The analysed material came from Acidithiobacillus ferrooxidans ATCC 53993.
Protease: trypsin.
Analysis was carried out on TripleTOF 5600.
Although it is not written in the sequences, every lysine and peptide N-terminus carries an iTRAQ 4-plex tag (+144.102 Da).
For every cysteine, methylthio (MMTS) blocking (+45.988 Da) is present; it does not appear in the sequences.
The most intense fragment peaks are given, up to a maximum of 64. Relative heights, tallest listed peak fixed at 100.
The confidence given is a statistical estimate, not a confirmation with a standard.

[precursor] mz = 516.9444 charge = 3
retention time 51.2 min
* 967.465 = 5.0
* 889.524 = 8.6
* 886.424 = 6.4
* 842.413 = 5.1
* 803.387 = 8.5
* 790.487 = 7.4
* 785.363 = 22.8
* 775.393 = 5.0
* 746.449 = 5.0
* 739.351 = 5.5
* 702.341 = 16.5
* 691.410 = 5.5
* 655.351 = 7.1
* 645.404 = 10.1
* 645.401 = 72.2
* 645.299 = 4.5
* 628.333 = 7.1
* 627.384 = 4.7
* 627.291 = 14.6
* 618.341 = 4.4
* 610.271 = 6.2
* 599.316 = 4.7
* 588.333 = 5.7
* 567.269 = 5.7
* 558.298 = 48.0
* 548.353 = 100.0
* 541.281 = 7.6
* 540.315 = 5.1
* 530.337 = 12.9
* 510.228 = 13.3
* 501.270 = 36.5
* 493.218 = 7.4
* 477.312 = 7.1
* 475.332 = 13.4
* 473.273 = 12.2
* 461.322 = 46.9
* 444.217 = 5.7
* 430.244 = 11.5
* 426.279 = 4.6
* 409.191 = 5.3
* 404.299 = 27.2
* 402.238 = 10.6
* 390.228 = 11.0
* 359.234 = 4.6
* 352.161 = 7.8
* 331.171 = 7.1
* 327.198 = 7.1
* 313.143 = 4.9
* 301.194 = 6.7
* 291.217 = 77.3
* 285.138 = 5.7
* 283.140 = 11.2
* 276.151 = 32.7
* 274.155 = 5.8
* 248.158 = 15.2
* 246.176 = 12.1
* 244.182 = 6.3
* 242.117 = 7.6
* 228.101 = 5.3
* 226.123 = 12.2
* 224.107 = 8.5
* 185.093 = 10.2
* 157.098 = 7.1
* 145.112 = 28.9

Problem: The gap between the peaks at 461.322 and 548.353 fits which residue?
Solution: The gap amounts to 87.031; the matching residue is serine (S) at residue mass 87.032.

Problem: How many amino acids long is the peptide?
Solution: Number of residues: 13.

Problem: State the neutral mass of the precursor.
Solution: 1547.811 Da, found by subtracting 1.00728 from the m/z and multiplying the difference by 3.

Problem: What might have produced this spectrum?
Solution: MPQGSGTTPSGLK 99%

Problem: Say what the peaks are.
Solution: 291.217 [y1 +K] | 404.299 [y2 +L] | 461.322 [y3 +G] | 548.353 [y4 +S] | 645.404 [y5 +P] | 746.449 [y6 +T] | 276.151 [b1 +M] | 501.270 [b3 +PQ] | 702.341 [b6 +GSG] | 803.387 [b7 +T] | 530.337 [y4-H2O] | 628.333 [y12-H2O++] | 785.363 [b7-H2O] | 886.424 [b8-H2O] | 248.158 [a1] | 473.273 [a3] | 775.393 [a7] | 157.098 [int. PS-CO] | 185.093 [int. PS] | 283.140 [int. PQG]

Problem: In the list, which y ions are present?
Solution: y1, y2, y3, y4, y5 and y6.

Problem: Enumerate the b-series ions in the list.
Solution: b1, b3, b6 and b7.